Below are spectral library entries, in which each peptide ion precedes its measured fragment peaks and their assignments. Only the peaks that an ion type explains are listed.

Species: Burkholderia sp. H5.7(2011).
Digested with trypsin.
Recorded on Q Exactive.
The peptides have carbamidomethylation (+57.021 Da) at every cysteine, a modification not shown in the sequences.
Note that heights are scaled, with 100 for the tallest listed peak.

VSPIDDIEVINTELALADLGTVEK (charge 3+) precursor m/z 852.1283
	m=183.149;h=10 <int(PI-CO)>
	m=185.129;h=21 <int(LA)>
	m=198.088;h=9 <int(NT-H2O)>
	m=201.124;h=27 <int(TV)>
	m=211.144;h=8 <int(PI)>
	m=216.099;h=31 <int(NT)>
	m=228.134;h=20 <int(IN)>
	m=258.146;h=22 <y_2-H2O>
	m=276.157;h=10 <y_2>
	m=326.171;h=13 <int(PID)>
	m=375.223;h=22 <y_3>
	m=441.198;h=25 <int(PIDD)>
	m=458.225;h=10 <int(INTE)>
	m=476.272;h=10 <y_4>
	m=533.291;h=40 <y_5>
	m=646.381;h=39 <y_6>
	m=683.326;h=28 <int(PIDDIE)>
	m=740.380;h=24 <b_7>
	m=761.408;h=58 <y_7>
	m=832.443;h=100 <y_8>
	m=869.420;h=31 <b_8>
	m=945.527;h=84 <y_9>
	m=968.493;h=33 <b_9>
	m=1016.562;h=68 <y_10>
	m=1129.629;h=35 <y_11>
	m=1258.670;h=8 <y_12>
Estimated confidence: 99%

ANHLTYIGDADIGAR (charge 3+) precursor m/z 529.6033
	m=110.072;h=22 <H immonium>
	m=136.076;h=41 <Y immonium>
	m=143.118;h=10 <int(IG-CO)>
	m=145.062;h=5 <int(GD-CO)>
	m=158.092;h=17 <a_2>
	m=159.077;h=8 <int(DA-CO)>
	m=171.113;h=8 <int(IG)>
	m=173.057;h=9 <int(GD)>
	m=175.119;h=32 <y_1>
	m=186.088;h=7 <b_2>
	m=187.072;h=11 <int(DA)>
	m=223.156;h=5 <int(HL-CO)>
	m=251.151;h=9 <int(HL)>
	m=266.148;h=7 <y_5++>
	m=302.099;h=5 <int(DAD)>
	m=303.178;h=63 <y_3>
	m=323.146;h=27 <b_3>
	m=341.670;h=5 <b_6-H2O++>
	m=359.120;h=8 <int(GDAD)>
	m=399.237;h=6 <y_4-NH3>
	m=408.236;h=5 <a_4>
	m=416.262;h=92 <y_4>
	m=436.230;h=25 <b_4>
	m=519.269;h=24 <b_5-H2O>
	m=531.289;h=70 <y_5>
	m=537.279;h=27 <b_5>
	m=602.326;h=48 <y_6>
	m=672.352;h=12 <a_6>
	m=682.332;h=43 <b_6-H2O>
	m=700.342;h=35 <b_6>
	m=717.354;h=26 <y_7>
	m=756.365;h=10 <y_8-H2O>
	m=774.375;h=100 <y_8>
	m=813.422;h=9 <b_7>
	m=887.452;h=6 <y_9>
Estimated confidence: 99%

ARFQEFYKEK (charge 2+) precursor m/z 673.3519
	m=102.055;h=6 <E immonium>
	m=120.081;h=19 <F immonium>
	m=129.103;h=100 <y_1-H2O>
	m=130.087;h=20 <y_1-NH3>
	m=136.076;h=16 <Y immonium>
	m=147.113;h=24 <y_1>
	m=211.120;h=12 <b_2-NH3>
	m=228.146;h=3 <b_2>
	m=258.145;h=43 <y_2-H2O>
	m=276.157;h=35 <y_2>
	m=292.165;h=9 <int(YK)>
	m=375.209;h=2 <b_3>
	m=386.241;h=2 <y_3-H2O>
	m=404.251;h=14 <y_3>
	m=503.270;h=6 <b_4>
	m=567.318;h=3 <y_4>
	m=591.292;h=20 <b_9-H2O++>
	m=591.786;h=9 <b_9-NH3++>
	m=600.297;h=57 <b_9++>
	m=604.318;h=3 <a_5>
	m=632.317;h=28 <b_5>
	m=664.347;h=19 <parent-H2O++>
	m=664.838;h=22 <parent-NH3++>
	m=714.380;h=4 <y_5>
	m=779.384;h=33 <b_6>
	m=843.426;h=6 <y_6>
	m=914.451;h=26 <a_7>
	m=942.450;h=62 <b_7>
	m=1070.546;h=70 <b_8>
	m=1118.543;h=4 <y_8>
	m=1199.582;h=18 <b_9>
Estimated confidence: 99%

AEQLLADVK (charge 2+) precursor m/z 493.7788
	m=72.081;h=100 <V immonium>
	m=84.045;h=34 <E-H2O immonium>
	m=84.081;h=22 <K-NH3 immonium>
	m=86.097;h=92 <L/I immonium>
	m=101.072;h=65 <Q immonium>
	m=102.056;h=25 <E immonium>
	m=129.103;h=57 <y_1-H2O>
	m=130.087;h=18 <y_1-NH3>
	m=147.113;h=38 <y_1>
	m=157.134;h=7 <int(LA-CO)>
	m=173.092;h=68 <a_2>
	m=185.129;h=6 <int(LA)>
	m=201.087;h=42 <b_2>
	m=214.155;h=43 <int(QL-CO)>
	m=215.102;h=10 <int(DV)>
	m=242.150;h=22 <int(QL)>
	m=246.181;h=54 <y_2>
	m=286.141;h=10 <int(ADV)>
	m=300.155;h=19 <int(LAD)>
	m=329.146;h=21 <b_3>
	m=361.209;h=17 <y_3>
	m=384.735;h=12 <y_7-H2O++>
	m=399.225;h=9 <int(LADV)>
	m=413.238;h=7 <int(LLAD)>
	m=432.246;h=31 <y_4>
	m=545.330;h=39 <y_5>
	m=658.414;h=37 <y_6>
	m=769.447;h=20 <y_7-NH3>
	m=786.473;h=20 <y_7>
Estimated confidence: 99%